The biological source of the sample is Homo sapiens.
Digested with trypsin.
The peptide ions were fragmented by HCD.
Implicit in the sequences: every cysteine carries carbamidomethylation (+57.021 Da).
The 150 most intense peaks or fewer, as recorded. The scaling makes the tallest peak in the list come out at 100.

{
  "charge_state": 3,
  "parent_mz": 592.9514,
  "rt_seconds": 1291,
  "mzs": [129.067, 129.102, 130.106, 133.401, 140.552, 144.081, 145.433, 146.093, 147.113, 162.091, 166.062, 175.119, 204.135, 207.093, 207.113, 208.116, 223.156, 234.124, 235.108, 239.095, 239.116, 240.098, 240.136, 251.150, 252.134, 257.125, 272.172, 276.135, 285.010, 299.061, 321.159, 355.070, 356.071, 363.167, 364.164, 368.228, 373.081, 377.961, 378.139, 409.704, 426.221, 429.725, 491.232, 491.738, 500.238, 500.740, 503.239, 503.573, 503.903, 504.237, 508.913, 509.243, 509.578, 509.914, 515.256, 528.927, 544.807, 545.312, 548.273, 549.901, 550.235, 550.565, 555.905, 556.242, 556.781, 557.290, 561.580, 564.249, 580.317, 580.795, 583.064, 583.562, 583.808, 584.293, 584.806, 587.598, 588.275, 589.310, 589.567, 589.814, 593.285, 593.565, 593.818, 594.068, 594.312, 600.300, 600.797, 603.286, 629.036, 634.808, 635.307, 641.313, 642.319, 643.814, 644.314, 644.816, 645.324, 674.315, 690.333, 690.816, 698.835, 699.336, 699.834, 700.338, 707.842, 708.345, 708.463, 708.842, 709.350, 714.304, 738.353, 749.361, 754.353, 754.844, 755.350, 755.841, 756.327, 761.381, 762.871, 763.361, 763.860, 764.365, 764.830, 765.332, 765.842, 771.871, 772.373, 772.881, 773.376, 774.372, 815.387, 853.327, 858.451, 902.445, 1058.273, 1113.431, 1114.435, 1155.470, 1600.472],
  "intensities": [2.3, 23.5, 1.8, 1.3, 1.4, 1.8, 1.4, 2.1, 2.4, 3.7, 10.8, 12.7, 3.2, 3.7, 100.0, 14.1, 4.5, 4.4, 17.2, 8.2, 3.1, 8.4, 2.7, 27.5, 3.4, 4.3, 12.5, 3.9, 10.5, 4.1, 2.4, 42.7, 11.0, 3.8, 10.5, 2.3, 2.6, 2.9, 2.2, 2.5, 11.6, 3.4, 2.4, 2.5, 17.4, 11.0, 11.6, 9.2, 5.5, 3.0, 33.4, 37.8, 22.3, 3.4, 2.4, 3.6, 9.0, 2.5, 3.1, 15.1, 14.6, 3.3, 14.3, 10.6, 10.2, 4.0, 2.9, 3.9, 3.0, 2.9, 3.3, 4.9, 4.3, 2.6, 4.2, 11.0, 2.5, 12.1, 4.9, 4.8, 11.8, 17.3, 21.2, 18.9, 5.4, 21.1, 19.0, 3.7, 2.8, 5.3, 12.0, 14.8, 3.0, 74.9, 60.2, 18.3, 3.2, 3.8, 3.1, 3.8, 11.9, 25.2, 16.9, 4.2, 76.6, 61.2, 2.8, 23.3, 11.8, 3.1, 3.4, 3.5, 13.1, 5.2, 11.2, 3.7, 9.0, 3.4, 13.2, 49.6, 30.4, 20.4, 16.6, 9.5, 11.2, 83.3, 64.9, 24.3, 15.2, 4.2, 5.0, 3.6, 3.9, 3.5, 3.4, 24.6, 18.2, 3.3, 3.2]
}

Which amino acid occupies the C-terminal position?
The residue is arginine (R).

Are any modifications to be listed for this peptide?
Modifications to report: none.

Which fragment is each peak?
* 175.119 = y1
* 426.221 = y4
* 641.313 = y6
* 321.159 = y6²⁺
* 500.238 = y9²⁺
* 556.781 = y10²⁺
* 600.300 = y11²⁺
* 643.814 = y12²⁺
* 707.842 = y13²⁺
* 771.871 = y14²⁺
* 235.108 = b2
* 363.167 = b3
* 491.232 = b4
* 548.273 = y10-NH3²⁺
* 634.808 = y12-H2O²⁺
* 635.307 = y12-NH3²⁺
* 698.835 = y13-H2O²⁺
* 699.336 = y13-NH3²⁺
* 762.871 = y14-H2O²⁺
* 763.361 = y14-NH3²⁺
* 603.286 = b11-H2O²⁺
* 207.113 = a2
* 257.125 = internal QQ
* 276.135 = internal FQ
* 208.116 = a2 13C
* 500.740 = y9²⁺ 13C
* 600.797 = y11²⁺ 13C
* 642.319 = y6 13C
* 644.314 = y12²⁺ 13C
* 644.816 = y12²⁺ 13C2
* 699.834 = y13-NH3²⁺ 13C
* 700.338 = y13-NH3²⁺ 13C2
* 708.345 = y13²⁺ 13C
* 708.842 = y13²⁺ 13C2
* 709.350 = y13²⁺ 13C3
* 763.860 = y14-NH3²⁺ 13C
* 764.365 = y14-NH3²⁺ 13C2
* 772.373 = y14²⁺ 13C
* 772.881 = y14²⁺ 13C2
* 773.376 = y14²⁺ 13C3

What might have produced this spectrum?
#1 SFQQSSLSRDSQGHGR	0.99

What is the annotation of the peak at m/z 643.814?
The signal at m/z 643.814 corresponds to y12²⁺, namely the last 12 residues (SSLSRDSQGHGR), charge 2+.